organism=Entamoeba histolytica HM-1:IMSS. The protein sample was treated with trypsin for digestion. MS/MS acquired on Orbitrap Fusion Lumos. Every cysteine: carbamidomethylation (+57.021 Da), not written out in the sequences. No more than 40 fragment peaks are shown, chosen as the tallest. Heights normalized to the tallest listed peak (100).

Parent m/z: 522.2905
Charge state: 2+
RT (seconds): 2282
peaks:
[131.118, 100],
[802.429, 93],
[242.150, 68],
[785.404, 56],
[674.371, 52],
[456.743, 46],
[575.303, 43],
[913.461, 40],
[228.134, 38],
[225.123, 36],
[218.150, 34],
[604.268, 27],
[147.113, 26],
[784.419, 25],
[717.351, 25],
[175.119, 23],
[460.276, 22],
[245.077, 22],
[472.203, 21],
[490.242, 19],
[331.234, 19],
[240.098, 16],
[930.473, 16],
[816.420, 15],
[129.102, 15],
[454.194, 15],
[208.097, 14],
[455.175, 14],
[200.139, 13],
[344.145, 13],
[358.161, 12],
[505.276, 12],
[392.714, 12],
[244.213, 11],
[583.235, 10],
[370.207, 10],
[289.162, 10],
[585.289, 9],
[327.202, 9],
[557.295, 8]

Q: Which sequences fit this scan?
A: LQQVDEIAK
Reliability: 0.99

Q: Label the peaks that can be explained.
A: y1-H2O+ = 129.102; y1+ = 147.113; y2-H2O+ = 200.139; y2+ = 218.150; b2-NH3+ = 225.123; QV internal = 228.134; b2+ = 242.150; DE internal = 245.077; y3+ = 331.234; VDE internal = 344.145; DEI internal = 358.161; b3+ = 370.207; y7-H2O++ = 392.714; y8-H2O++ = 456.743; y4+ = 460.276; QVDE internal = 472.203; y5-H2O+ = 557.295; y5+ = 575.303; y6+ = 674.371; y7-H2O+ = 784.419; y7-NH3+ = 785.404; y7+ = 802.429; y8-NH3+ = 913.461